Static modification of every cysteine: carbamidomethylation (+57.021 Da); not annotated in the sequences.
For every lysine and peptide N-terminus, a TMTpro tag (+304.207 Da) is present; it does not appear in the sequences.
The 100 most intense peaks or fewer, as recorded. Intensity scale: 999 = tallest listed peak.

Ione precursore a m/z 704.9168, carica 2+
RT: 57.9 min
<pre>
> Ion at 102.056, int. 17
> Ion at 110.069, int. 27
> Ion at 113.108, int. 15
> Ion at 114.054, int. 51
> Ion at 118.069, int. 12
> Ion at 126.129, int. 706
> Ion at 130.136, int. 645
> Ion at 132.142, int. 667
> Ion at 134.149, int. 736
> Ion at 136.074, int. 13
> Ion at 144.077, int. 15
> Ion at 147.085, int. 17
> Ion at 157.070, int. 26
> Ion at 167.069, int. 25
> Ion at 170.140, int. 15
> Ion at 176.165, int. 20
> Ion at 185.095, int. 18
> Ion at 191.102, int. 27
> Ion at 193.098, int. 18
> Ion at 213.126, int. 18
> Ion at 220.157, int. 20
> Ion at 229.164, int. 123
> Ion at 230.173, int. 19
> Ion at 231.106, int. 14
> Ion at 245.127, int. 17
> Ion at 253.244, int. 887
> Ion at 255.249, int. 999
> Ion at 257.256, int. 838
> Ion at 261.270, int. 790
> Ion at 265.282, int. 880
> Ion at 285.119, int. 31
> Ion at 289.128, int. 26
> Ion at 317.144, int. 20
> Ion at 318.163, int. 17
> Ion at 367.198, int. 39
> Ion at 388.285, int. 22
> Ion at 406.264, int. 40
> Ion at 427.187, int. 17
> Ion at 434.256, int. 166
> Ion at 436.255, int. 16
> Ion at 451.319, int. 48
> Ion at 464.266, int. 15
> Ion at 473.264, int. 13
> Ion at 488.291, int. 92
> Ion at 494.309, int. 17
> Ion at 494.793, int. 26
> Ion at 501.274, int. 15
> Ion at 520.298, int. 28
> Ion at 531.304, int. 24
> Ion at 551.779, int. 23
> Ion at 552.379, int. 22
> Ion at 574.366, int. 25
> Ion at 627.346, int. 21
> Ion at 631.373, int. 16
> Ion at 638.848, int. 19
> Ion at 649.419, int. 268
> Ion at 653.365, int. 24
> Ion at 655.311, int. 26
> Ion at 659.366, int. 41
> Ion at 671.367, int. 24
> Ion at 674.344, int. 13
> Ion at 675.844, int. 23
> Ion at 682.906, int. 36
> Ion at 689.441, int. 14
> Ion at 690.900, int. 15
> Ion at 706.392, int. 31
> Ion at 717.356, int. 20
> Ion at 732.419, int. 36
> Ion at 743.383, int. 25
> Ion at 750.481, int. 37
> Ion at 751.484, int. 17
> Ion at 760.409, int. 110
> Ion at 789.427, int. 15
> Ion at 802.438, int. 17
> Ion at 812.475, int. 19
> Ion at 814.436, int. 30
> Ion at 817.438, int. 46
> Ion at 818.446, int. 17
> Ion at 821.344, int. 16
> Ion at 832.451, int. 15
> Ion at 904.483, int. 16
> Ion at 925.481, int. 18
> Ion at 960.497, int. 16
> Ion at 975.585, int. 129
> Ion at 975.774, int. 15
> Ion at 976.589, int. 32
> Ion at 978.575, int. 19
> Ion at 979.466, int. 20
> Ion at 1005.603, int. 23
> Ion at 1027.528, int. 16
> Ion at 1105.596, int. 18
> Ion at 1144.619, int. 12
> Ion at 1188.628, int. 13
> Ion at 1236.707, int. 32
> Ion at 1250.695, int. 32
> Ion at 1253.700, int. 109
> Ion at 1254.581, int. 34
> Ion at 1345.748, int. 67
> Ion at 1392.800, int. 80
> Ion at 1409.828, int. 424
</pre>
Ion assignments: none
Rank 1: unknown

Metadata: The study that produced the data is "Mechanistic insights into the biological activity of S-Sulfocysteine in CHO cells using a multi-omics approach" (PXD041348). The sample was sourced from Cricetulus griseus. Sample details: run type: fraction series; strain: CHO-K1 GS; material: cells; extract: tryptic peptides, high pH reversed-phase fraction; fraction: fraction 2. The enzyme used for digestion was trypsin. For these measurements the instrument was timsTOF Pro.